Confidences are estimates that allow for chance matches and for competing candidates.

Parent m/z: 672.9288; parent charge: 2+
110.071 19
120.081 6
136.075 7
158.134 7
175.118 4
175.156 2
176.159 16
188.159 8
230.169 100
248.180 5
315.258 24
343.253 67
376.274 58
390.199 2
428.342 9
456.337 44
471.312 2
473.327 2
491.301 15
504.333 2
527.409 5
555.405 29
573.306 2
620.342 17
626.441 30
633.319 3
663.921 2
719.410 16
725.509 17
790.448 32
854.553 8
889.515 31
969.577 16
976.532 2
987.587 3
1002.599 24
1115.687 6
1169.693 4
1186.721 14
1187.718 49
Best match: [TMT6plex]-LIVAVEDK[TMT6plex] [0.99]
Theoretical neutral mass: 1343.8430 Da | Intensity explained: 77% | Cleavages seen: 7 of 7 | Source protein: L-2-hydroxyglutarate dehydrogenase, mitochondrial (v1g172254, A7SMW7) | Location: 128-135 | Measured neutral mass: 1343.843 Da
Interpreted peaks: y1 = 376.274, y2 = 491.301, y3 = 620.342, y4 = 719.410, y5 = 790.448, y6 = 889.515, y7 = 1002.599, b1 = 343.253, b2 = 456.337, b3 = 555.405, b4 = 626.441, b5 = 725.509, b6 = 854.553, b7 = 969.577, a1 = 315.258, a2 = 428.342, a3 = 527.409, precursor-H2O(2+) = 663.921, whole tag = 230.169

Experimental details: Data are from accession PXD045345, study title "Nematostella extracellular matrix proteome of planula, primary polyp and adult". The sample was obtained from Nematostella vectensis. Mesoglea decellularized with N-lauryl-sarcosinate and water washes; proteins solubilized in 1 M DTT at 90 °C, TCA precipitated, SP3 trypsin digestion, TMT10plex labelling pooled as TMT9plex, offline high pH RP fractionation, LC-MS/MS on Q Exactive. Recorded for this sample: material: decellularized mesoglea (extracellular matrix). Enzymatic digestion was performed using trypsin. The experiment used Q Exactive as its mass spectrometer.